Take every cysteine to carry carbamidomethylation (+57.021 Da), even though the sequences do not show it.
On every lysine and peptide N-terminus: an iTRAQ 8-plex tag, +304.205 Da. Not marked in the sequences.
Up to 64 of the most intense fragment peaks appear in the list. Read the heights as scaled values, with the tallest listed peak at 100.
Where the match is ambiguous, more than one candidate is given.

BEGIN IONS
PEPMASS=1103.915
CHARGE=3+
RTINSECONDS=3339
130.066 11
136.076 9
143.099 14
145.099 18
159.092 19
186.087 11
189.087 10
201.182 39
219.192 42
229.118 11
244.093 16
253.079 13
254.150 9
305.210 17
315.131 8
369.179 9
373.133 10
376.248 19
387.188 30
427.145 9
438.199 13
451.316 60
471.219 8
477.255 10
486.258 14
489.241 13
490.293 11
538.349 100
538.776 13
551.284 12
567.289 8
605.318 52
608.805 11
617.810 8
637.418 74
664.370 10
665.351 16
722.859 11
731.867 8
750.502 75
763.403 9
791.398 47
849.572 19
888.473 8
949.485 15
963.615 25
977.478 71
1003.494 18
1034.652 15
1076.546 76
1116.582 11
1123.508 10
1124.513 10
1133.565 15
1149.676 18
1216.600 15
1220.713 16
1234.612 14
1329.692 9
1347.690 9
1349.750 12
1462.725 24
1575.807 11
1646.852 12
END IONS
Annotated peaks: W immonium (159.092); internal AN (186.087); internal ID (229.118); internal NE (244.093); intact tag (305.210); internal ANE (315.131); internal NEE (373.133); b(1) (376.248); internal GTID (387.188); y(1) (451.316); b(2) (490.293); y(2) (538.349); b(3) (605.318); y(3) (637.418); y(4) (750.502); a(4) (763.403); b(4) (791.398); y(5) (849.572); a(5) (949.485); y(6) (963.615); b(5) (977.478); y(7) (1034.652); b(6) (1076.546); b(7) (1133.565); y(8) (1149.676); b(8)-H2O (1216.600); y(9) (1220.713); b(8) (1234.612); b(9)-H2O (1329.692); b(9) (1347.690); y(10) (1349.750); b(10) (1462.725); b(11) (1575.807); b(12) (1646.852)
Putative peptide: ANDWWVGTIDLAANEEADANVIVSK
Posterior probability: 99%
Also possible: nothing close
Elemental formula: C133[13C]14H229N37[15N]2O47; Cleavages seen: 22 of 24; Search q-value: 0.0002; From protein: Dihydropteridine reductase (C7M84_004460, A0A3R7MB03); Location: 25-49; Protein's organism: Penaeus vannamei; Residues whose order the peaks leave open: A13-E15

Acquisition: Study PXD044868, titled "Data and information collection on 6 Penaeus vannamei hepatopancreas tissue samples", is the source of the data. The sample originates from Penaeus vannamei. Sample details: material: hepatopancreas; treatment: white spot syndrome virus infection; time: 12 h post infection. Proteolysis was carried out with trypsin. For these measurements the instrument was Q Exactive HF.